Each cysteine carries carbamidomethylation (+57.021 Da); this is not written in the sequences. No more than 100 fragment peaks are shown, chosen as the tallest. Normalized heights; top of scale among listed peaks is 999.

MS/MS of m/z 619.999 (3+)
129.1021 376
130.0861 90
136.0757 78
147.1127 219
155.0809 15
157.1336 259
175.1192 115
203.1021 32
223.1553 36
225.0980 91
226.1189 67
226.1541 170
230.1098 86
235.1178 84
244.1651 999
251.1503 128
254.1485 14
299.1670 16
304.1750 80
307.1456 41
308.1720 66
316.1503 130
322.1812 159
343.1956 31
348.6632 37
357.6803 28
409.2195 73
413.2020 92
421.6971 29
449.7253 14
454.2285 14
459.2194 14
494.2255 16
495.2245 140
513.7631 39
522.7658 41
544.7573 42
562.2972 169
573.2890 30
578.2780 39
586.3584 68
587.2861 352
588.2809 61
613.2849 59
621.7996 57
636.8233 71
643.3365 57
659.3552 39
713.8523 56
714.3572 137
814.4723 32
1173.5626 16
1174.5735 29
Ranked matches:
#1 AIHSPHATTQEVATAVPK: 99%
Elemental formula: C81H132N24O26
Intensity explained: 72%
Cleavages seen: 9 of 17
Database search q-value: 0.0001
Observed mass: 1856.975 Da
Order not shown by the fragments: A1-H3, P5-H6, T8-Q10, A13-V16
Fragment matches: 129.1021 y(1)-18; 130.0861 y(1)-17; 147.1127 y(1); 157.1336 a(2); 203.1021 internal TT; 223.1553 internal IH-28; 225.0980 internal HS; 226.1541 y(2)-18; 235.1178 internal PH; 244.1651 y(2); 251.1503 internal IH; 304.1750 b(3)-18; 322.1812 b(3); 343.1956 internal VATA; 409.2195 b(4); 449.7253 b(9)-18^2; 513.7631 b(10)-18^2; 522.7658 b(10)^2; 578.2780 b(11)-18^2; 586.3584 y(6); 587.2861 b(11)^2; 636.8233 b(12)^2; 643.3365 b(6); 713.8523 b(14)-18^2; 714.3572 b(7); 814.4723 y(8); 1173.5626 b(11)

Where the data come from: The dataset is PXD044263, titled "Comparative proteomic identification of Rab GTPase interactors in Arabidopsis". The analysed material came from Arabidopsis thaliana. Recorded for this sample: strain: Col-0; material: roots; treatment: naphthyl acetic acid; dose: 5 µM; time: 3 days after treatment (17 days growth); medium: 0.3x Murashige and Skoog, 1% sucrose, liquid; extract: anti-GFP co-immunoprecipitation of crosslinked microsomes. Enzyme used for proteolysis: trypsin. The instrument used was Q Exactive.